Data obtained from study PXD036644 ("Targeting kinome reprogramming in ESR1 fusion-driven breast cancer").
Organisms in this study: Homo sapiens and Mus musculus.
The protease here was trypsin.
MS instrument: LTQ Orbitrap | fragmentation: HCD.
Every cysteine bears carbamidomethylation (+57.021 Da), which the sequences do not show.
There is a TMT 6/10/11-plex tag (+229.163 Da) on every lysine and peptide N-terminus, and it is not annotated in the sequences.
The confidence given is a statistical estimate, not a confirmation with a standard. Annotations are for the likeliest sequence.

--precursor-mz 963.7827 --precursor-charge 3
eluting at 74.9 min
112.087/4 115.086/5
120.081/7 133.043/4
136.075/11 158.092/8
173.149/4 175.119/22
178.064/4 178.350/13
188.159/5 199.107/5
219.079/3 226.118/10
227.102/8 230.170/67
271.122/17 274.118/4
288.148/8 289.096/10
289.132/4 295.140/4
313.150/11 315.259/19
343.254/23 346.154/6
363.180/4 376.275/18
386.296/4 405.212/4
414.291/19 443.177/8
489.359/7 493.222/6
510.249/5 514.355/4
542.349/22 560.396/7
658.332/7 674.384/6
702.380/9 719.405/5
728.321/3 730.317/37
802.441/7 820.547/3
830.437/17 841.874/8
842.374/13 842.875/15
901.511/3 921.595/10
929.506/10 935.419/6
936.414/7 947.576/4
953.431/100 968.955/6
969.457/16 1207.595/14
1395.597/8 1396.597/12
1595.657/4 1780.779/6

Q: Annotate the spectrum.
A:
  175.119 y_1 +R
  363.180 y_3 +GM
  510.249 y_4 +F
  728.321 y_6 +SM
  953.431 y_8 +PQ
  1395.597 y_12
  841.874 y_14^2 +MR
  343.254 b_1 +L
  414.291 b_2 +A
  542.349 b_3 +Q
  702.380 b_4 +C
  830.437 b_5 +Q
  929.506 b_6 +V
  1207.595 b_8 +YD
  968.955 b_14^2
  158.092 y_1-17
  288.148 y_2-18
  289.132 y_2-17
  346.154 y_3-17
  493.222 y_4-17
  935.419 y_8-18
  936.414 y_8-17
  315.259 a_1
  386.296 a_2
  514.355 a_3
  674.384 a_4
  802.441 a_5
  901.511 a_6
  199.107 internal-PE-28
  219.079 internal-SM
  226.118 internal-PQ
  227.102 internal-PE
  289.096 internal-QC
  295.140 internal-PQS-18
  313.150 internal-PQS
  443.177 internal-PETD
  112.087 Imm-R-17
  120.081 Imm-F
  133.043 Imm-C(cam)
  136.075 Imm-Y
  230.170 tag ion
  842.374 y_14^2 M+1
  842.875 y_14^2 M+2
  1396.597 y_12 M+1

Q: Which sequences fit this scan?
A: LAQCQVYDMRPETDPQSMFGMR (confident, 99%)

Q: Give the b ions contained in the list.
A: b1, b2, b3, b4, b5, b6, b8 and b14.

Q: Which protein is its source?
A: Nuclear pore complex protein Nup205 (NUP205, Q92621, Homo sapiens), residues 1582 to 1603.

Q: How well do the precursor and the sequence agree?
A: theoretical_mz=963.7833; error=-0.6 ppm.